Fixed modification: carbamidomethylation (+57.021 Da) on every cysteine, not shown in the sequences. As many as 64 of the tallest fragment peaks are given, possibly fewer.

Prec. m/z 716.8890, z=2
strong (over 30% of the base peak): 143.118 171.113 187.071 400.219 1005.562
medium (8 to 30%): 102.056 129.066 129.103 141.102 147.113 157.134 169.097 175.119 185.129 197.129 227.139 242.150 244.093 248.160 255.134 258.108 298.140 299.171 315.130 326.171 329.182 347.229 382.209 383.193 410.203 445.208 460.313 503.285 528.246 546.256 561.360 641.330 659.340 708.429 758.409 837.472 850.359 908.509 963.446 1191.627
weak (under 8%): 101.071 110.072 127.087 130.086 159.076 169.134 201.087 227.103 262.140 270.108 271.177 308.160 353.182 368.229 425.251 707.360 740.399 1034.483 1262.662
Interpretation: GLAGEPAEFTIVTK
Confidence in the match: 0.99
Modified residues: none
Molecular formula: C65H105N15O21
Share of listed intensity explained: 68%
Bonds covered: 12 of 13
Neutral mass: 1431.763 Da
Order taken from the database: G1-L2
Peak assignments: y1 at 147.113, y2 at 248.160, y3 at 347.229, y4 at 460.313, y5 at 561.360, y6 at 708.429, y7 at 837.472, y8 at 908.509, y9 at 1005.562, y9²⁺ at 503.285, y11 at 1191.627, y12 at 1262.662, b2 at 171.113, b3 at 242.150, b4 at 299.171, y1-H2O at 129.103, y1-NH3 at 130.086, b5-H2O at 410.203, a2 at 143.118, a4 at 271.177, int. AG-CO at 101.071, int. AG at 129.066, int. PA-CO at 141.102, int. LA-CO at 157.134, int. GE-CO at 159.076, int. PA at 169.097, int. LA at 185.129, int. GE at 187.071, int. AE at 201.087, int. EP at 227.103, int. AGE at 258.108, int. EPA at 298.140, int. PAEF at 445.208, int. PAEFT at 546.256, int. PAEFTI at 659.340, E immonium at 102.056

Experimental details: Proteins were subjected to digestion with trypsin. MS/MS acquired on Q Exactive.